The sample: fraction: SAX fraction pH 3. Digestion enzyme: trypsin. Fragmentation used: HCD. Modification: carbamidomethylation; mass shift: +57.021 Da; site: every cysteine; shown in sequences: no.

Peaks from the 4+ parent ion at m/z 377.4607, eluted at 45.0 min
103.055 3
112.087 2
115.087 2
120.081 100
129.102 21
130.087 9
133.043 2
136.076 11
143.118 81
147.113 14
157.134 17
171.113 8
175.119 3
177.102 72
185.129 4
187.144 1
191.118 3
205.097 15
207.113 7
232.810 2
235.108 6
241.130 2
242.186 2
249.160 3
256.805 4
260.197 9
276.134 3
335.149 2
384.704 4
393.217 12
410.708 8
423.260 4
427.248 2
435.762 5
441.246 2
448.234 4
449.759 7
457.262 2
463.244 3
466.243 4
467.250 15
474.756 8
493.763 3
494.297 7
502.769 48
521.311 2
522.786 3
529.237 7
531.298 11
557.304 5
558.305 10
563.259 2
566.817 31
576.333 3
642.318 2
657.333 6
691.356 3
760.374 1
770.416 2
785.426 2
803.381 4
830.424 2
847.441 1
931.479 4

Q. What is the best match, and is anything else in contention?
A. GIGFAITRDLCRK (99%)

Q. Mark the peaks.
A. 147.113 -> y1, 463.244 -> y3, 576.333 -> y4, 691.356 -> y5, 474.756 -> y7++, 531.298 -> y8++, 566.817 -> y9++, 171.113 -> b2, 129.102 -> y1-H2O, 130.087 -> y1-NH3, 830.424 -> y6-NH3, 931.479 -> y7-NH3, 466.243 -> y7-NH3++, 558.305 -> y9-NH3++, 143.118 -> a2, 157.134 -> internal AI-CO, 177.102 -> internal GF-CO, 185.129 -> internal AI, 205.097 -> internal GF, 276.134 -> internal GFA, 112.087 -> imm. R-NH3, 120.081 -> imm. F, 133.043 -> imm. C(cam)

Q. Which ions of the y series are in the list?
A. y1, y3, y4, y5, y7, y8 and y9.

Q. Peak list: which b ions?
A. b2.